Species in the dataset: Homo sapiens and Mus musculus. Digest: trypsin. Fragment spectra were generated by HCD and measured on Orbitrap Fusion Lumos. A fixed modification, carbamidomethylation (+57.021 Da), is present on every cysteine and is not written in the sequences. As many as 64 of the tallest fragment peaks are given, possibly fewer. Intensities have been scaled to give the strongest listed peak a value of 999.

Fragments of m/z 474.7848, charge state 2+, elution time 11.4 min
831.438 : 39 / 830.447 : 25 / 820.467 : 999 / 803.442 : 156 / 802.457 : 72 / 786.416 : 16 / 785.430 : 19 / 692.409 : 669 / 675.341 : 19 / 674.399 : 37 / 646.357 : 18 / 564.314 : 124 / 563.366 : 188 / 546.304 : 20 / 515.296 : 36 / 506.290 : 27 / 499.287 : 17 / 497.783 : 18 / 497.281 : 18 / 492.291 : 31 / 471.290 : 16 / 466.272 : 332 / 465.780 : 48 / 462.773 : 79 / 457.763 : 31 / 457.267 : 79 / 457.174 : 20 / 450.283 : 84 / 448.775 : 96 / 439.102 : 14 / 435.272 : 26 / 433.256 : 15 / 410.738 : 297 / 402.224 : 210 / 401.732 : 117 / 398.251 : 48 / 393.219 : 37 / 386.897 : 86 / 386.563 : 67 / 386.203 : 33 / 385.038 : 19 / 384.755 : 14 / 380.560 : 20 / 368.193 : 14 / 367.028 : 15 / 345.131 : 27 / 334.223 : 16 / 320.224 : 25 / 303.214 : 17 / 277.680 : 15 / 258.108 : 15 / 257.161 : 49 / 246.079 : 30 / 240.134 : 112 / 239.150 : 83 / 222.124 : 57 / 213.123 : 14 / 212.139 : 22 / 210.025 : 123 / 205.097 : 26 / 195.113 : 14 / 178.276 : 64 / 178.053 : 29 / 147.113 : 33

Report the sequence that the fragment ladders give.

Precursor m/z 474.7848 at 2+ works out to 947.555 Da neutral mass.

y series | from C-terminus | start H2O + H+ (19.018):
y1 147.113: +128.095 = K
y2 303.214: +156.101 = R
y3 450.283: +147.069 = F
y4 563.366: +113.083 = L/I
y5 692.409: +129.043 = E
y6 820.467: +128.058 = Q
What remains between the final y ion and the whole peptide (MH+)? 128.10 = K

The b series goes from the N-terminus, and its starting value is a proton (1.007):
b2 257.161: +256.154 = possibly K + Q
b3 386.203: +129.042 = E
b4 499.287: +113.084 = L/I
b5 646.357: +147.070 = F
b6 802.457: +156.100 = R
From the final b ion to the whole peptide (MH+ minus water): 128.09 = K

With a calculated mass of 947.555 Da, KQEIFRK is the matched peptide. Telling L from I takes more than these masses.

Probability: 0.99
Annotated peaks: 820.467 [y6] | 692.409 [y5] | 466.272 [prec-NH3++] | 410.738 [y6++] | 402.224 [y6-NH3++] | 563.366 [y4] | 803.442 [y6-NH3] | 401.732 [b6++] | 240.134 [b2-NH3] | 450.283 [y3] | 239.150 [b2-H2O] | 802.457 [b6] | 257.161 [b2] | 465.780 [prec-H2O++] | 393.219 [b6-NH3++] | 674.399 [y5-H2O] | 386.203 [b3] | 147.113 [y1] | 546.304 [int EIFR] | 785.430 [b6-NH3] | 646.357 [b5] | 303.214 [y2] | 499.287 [b4] | 471.290 [a4] | 433.256 [y3-NH3] | 258.108 [int QE] | 368.193 [b3-H2O]